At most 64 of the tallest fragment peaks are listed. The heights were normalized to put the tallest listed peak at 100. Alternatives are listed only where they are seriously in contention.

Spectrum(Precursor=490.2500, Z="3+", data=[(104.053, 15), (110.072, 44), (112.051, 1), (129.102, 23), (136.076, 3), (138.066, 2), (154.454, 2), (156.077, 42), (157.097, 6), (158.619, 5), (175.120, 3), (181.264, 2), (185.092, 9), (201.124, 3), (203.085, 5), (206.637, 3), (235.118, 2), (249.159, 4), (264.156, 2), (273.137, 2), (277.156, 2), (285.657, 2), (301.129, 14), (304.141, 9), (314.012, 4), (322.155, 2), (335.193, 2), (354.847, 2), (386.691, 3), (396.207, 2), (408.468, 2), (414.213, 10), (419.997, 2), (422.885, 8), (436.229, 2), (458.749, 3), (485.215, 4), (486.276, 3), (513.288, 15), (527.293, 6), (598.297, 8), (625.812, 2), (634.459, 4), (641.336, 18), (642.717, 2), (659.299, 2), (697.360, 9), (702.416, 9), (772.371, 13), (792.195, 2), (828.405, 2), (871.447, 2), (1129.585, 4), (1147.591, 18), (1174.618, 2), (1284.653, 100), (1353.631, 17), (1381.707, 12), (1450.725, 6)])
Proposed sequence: SPHYIVMNDKKH - 99%
Modifications: none
Error: -0.7 ppm
Bonds covered: 10 of 11
Measured neutral mass: 1467.728 Da
Residues whose order the peaks leave open: none
Assigned peaks: 104.053 [immonium M], 110.072 [immonium H], 136.076 [immonium Y], 138.066 [y1-H2O], 156.077 [y1], 157.097 [a2], 185.092 [b2], 206.637 [y3++], 235.118 [int. PH], 249.159 [int. YI-CO], 273.137 [int. HY-CO], 277.156 [int. YI], 301.129 [int. HY], 304.141 [b3-H2O], 322.155 [b3], 386.691 [y6++], 414.213 [int. HYI], 436.229 [y7++], 485.215 [b4], 527.293 [y4], 598.297 [b5], 641.336 [y5], 697.360 [b6], 772.371 [y6], 828.405 [b7], 871.447 [y7], 1129.585 [y9-H2O], 1147.591 [y9], 1284.653 [y10], 1381.707 [y11]

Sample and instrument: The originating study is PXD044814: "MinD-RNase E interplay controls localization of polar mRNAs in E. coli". Species: Escherichia coli. Sample details: strain: chi1488 (minicell-producing); material: minicells (cell poles); extract: anti-GFP pull-down of MS2-GFP-bound RNA, on-bead tryptic digest. Protease used: trypsin. The measurements were made on Q Exactive Plus. The peak lists were processed by MaxQuant, which moves fragments of known charge to their 1+ m/z.